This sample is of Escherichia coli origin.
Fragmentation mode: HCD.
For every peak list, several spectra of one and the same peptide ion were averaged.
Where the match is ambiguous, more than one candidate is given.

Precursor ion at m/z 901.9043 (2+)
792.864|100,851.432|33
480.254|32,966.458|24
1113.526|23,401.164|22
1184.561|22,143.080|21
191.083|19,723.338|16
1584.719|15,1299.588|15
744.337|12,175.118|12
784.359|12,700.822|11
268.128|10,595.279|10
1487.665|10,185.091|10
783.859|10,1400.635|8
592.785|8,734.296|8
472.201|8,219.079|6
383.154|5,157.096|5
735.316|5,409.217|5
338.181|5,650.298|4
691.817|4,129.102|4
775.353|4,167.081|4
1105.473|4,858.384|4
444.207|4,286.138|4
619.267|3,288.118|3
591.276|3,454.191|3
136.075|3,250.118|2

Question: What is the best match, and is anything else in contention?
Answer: SMPSTDAFDKQDAAYR (0.99)

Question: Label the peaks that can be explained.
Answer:
  175.12 y1
  338.18 y2
  409.22 y3
  480.25 y4
  595.28 y5
  723.34 y6
  851.43 y7
  966.46 y8
  1113.53 y9
  1184.56 y10
  592.79 y10++
  1299.59 y11
  650.30 y11++
  1400.64 y12
  700.82 y12++
  1487.67 y13
  744.34 y13++
  1584.72 y14
  792.86 y14++
  858.38 y15++
  219.08 b2
  691.82 y12-H2O++
  783.86 y14-H2O++
  191.08 a2
  143.08 internal-AA
  157.10 internal-PS-CO
  167.08 internal-PS-H2O
  185.09 internal-PS
  268.13 internal-PST-H2O
  286.14 internal-PST
  288.12 internal-TDA
  401.16 internal-PSTD
  472.20 internal-PSTDA
  619.27 internal-PSTDAF
  136.08 Imm-Y
  784.36 y14-H2O++ M+1

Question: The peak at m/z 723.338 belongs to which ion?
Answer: Peak m/z 723.338 -> y6: the last 6 residues (QDAAYR), charge 1+.